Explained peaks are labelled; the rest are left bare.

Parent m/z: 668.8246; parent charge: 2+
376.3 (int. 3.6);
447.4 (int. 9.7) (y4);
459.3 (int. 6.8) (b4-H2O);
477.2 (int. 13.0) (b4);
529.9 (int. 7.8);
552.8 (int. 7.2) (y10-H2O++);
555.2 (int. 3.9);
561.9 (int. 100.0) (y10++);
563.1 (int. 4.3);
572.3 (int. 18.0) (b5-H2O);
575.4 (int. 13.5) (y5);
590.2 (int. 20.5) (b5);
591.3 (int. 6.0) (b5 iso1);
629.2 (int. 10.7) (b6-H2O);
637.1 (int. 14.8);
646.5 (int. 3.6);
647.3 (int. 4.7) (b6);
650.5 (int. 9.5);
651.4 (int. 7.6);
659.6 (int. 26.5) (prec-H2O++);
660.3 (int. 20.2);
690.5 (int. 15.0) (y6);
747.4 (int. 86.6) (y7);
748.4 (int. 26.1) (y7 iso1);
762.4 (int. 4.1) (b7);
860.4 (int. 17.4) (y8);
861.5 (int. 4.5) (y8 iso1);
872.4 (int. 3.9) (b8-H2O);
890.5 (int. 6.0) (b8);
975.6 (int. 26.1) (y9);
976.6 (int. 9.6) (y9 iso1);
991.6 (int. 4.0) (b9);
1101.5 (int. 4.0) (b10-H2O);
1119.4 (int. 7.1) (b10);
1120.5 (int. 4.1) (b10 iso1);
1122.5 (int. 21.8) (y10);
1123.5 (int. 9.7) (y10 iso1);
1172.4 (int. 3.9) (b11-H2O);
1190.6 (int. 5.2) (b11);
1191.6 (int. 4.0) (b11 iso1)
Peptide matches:
- TLM[Oxidation]DLGDQTQAK: 0.99
Modified residues: oxidation on M3
Formula: C54H93N15O22S
Theoretical neutral mass: 1335.6340 Da
Precursor mass error: +0.5 ppm
Bond coverage: 10 of 11
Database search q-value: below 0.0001
Measured neutral mass: 1335.635 Da

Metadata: The study covers Bathymodiolus thermophilus and Bathymodiolus azoricus. Recorded for this sample: material: gill tissue. Digestion: trypsin. Fragment masses are of low resolution, good to about 0.5 m/z.